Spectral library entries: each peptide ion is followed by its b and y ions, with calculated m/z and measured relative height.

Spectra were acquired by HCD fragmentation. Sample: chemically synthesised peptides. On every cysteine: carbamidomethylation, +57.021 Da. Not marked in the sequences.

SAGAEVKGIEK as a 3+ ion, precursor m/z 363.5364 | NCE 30
(147.113 69) (y1)
(159.076 73) (b2)
(216.098 9) (b3)
(276.155 28) (y2)
(287.135 3) (b4)
(287.682 6) (y5^2)
(337.216 16) (y6^2)
(389.239 8) (y3)
(401.737 15) (y7^2)
(416.178 1) (b5)
(437.256 36) (y8^2)
(446.261 100) (y4)
(465.766 93) (y9^2)
(501.285 20) (y10^2)
(574.356 89) (y5)
(673.424 67) (y6)
(700.362 1) (b8)
(802.467 42) (y7)
(873.504 7) (y8)
(930.525 3) (y9)

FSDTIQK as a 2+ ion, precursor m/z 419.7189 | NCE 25
(147.113 7) (y1)
(235.108 18) (b2)
(275.171 12) (y2)
(350.135 2) (b3)
(388.255 5) (y3)
(451.182 3) (b4)
(489.303 15) (y4)
(604.330 59) (y5)
(691.362 100) (y6)

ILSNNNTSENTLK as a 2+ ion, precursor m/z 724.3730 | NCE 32
(147.113 17) (y1)
(227.175 60) (b2)
(260.197 12) (y2)
(314.207 11) (b3)
(361.245 12) (y3)
(428.250 2) (b4)
(475.287 23) (y4)
(510.751 2) (y9^2)
(542.293 2) (b5)
(567.773 3) (y10^2)
(604.330 16) (y5)
(611.289 6) (y11^2)
(656.336 3) (b6)
(667.831 6) (y12^2)
(691.362 45) (y6)
(792.410 39) (y7)
(906.453 33) (y8)
(1020.496 31) (y9)
(1134.539 22) (y10)
(1188.549 3) (b11)
(1221.571 100) (y11)
(1334.655 8) (y12)

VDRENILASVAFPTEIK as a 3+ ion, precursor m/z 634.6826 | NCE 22
(147.113 3) (y1)
(260.197 3) (y2)
(294.174 3) (y5^2)
(364.190 5) (b6^2)
(367.708 5) (y6^2)
(403.226 1) (y7^2)
(420.732 11) (b7^2)
(452.761 4) (y8^2)
(456.251 13) (b8^2)
(490.287 2) (y4)
(496.277 4) (y9^2)
(499.767 20) (b9^2)
(531.795 5) (y10^2)
(549.301 14) (b10^2)
(584.820 23) (b11^2)
(587.340 45) (y5)
(588.337 14) (y11^2)
(614.289 4) (b5)
(658.354 3) (b12^2)
(727.373 24) (b6)
(734.408 64) (y6)
(805.445 100) (y7)
(840.457 12) (b7)
(904.514 10) (y8)
(911.495 14) (b8)
(991.546 19) (y9)
(998.527 13) (b9)
(1062.583 16) (y10)
(1097.595 3) (b10)
(1168.632 4) (b11)
(1315.700 1) (b12)

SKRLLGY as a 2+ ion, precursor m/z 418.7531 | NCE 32
(182.081 100) (y1)
(216.134 7) (b2)
(239.103 53) (y2)
(243.163 3) (b4^2)
(299.705 6) (b5^2)
(328.216 3) (b6^2)
(352.187 4) (y3)
(372.235 28) (b3)
(375.237 9) (y6^2)
(485.319 26) (b4)
(598.404 41) (b5)
(621.372 49) (y5)
(655.425 44) (b6)
(749.467 6) (y6)

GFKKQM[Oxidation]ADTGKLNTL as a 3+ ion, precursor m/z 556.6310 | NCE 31
(132.102 49) (y1)
(205.097 29) (b2)
(233.150 74) (y2)
(333.192 6) (b3)
(347.193 9) (y3)
(368.694 11) (b6^2)
(404.213 23) (b7^2)
(460.277 3) (y4)
(461.287 11) (b4)
(461.726 100) (b8^2)
(512.250 14) (b9^2)
(540.274 6) (y10^2)
(540.761 11) (b10^2)
(588.372 6) (y5)
(589.346 11) (b5)
(604.808 29) (b11^2)
(645.393 34) (y6)
(661.350 29) (b12^2)
(668.350 37) (y12^2)
(718.372 40) (b13^2)
(732.398 69) (y13^2)
(746.441 49) (y7)
(768.896 20) (b14^2)
(807.418 3) (b7)
(861.468 29) (y8)
(922.445 6) (b8)
(932.505 11) (y9)

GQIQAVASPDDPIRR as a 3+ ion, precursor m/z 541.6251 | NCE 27
(175.119 3) (y1)
(186.087 65) (b2)
(271.182 8) (y4^2)
(299.171 15) (b3)
(328.696 6) (y5^2)
(427.230 2) (b4)
(434.735 5) (y7^2)
(478.251 11) (y8^2)
(498.267 3) (b5)
(513.770 35) (y9^2)
(541.357 19) (y4)
(563.304 43) (y10^2)
(597.336 2) (b6)
(598.823 100) (y11^2)
(656.384 3) (y5)
(662.852 86) (y12^2)
(719.394 67) (y13^2)